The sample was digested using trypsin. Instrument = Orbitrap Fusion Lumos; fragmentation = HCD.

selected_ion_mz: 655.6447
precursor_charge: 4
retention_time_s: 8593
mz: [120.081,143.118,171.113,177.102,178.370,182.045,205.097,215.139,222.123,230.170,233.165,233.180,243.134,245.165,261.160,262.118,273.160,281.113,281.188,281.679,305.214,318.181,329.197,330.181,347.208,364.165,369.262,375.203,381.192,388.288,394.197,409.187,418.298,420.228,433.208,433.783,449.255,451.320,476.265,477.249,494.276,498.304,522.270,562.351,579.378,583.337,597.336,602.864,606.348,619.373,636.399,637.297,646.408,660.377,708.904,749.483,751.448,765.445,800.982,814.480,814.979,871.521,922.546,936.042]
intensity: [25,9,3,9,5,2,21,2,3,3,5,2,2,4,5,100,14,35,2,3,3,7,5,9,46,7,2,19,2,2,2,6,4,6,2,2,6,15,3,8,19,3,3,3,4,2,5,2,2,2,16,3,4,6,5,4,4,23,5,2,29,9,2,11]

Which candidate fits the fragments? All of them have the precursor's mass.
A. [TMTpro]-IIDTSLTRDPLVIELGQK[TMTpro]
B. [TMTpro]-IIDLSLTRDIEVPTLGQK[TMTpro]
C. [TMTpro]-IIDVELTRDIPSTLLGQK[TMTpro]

Candidate A: [TMTpro]-IIDTSLTRDPLVIELGQK[TMTpro]. The number of matched b and y ions is 13 for A, 7 for B and 7 for C.

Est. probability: 99%
Fragment matches:
- y1+, 451.320
- y2+, 579.378
- y3+, 636.399
- y4+, 749.483
- b1+, 418.298
- b3+, 646.408
- b8++, 602.864
- b9++, 660.377
- b10++, 708.904
- b11++, 765.445
- b12++, 814.979
- b13++, 871.521
- b14++, 936.042
- y2-NH3+, 562.351
- y2-NH3++, 281.679
- y3-NH3+, 619.373
- intact tag, 305.214